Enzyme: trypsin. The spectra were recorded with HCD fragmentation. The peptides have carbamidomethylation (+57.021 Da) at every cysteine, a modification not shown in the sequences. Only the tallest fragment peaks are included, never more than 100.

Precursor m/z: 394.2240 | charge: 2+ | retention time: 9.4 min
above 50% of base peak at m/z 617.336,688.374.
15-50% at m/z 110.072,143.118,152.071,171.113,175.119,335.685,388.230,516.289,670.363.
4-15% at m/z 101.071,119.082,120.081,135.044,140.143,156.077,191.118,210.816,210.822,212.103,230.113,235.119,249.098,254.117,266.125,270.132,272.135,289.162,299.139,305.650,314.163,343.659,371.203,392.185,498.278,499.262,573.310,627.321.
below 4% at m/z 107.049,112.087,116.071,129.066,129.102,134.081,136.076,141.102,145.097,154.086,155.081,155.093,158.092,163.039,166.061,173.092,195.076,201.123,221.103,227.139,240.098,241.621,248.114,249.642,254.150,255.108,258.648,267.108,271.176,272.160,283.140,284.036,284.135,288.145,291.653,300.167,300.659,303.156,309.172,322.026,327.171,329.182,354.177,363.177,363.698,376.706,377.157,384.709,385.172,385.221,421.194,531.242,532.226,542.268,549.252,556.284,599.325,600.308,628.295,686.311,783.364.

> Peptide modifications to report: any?
No reportable modification.

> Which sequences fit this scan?
#1 VATQVNR (0.99)

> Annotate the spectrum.
175.119,y1
289.162,y2
388.230,y3
516.289,y4
258.648,y4²⁺
617.336,y5
309.172,y5²⁺
688.374,y6
171.113,b2
272.160,b3
158.092,y1-NH3
272.135,y2-NH3
371.203,y3-NH3
498.278,y4-H2O
499.262,y4-NH3
599.325,y5-H2O
600.308,y5-NH3
300.167,y5-H2O²⁺
300.659,y5-NH3²⁺
670.363,y6-H2O
335.685,y6-H2O²⁺
254.150,b3-H2O
143.118,a2
385.221,p-H2O²⁺
145.097,internal-AT-CO
155.081,internal-AT-H2O
173.092,internal-AT
212.103,internal-TQ-H2O
230.113,internal-TQ
329.182,internal-TQV
101.071,Q immonium
112.087,R-NH3 immonium

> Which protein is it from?
Fibrinogen alpha chain (FGA, P14448, Gallus gallus), residues 145 to 151.

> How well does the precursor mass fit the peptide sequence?
The error is -1.7 ppm, given a calculated m/z of 394.2247.

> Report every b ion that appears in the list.
b2 and b3.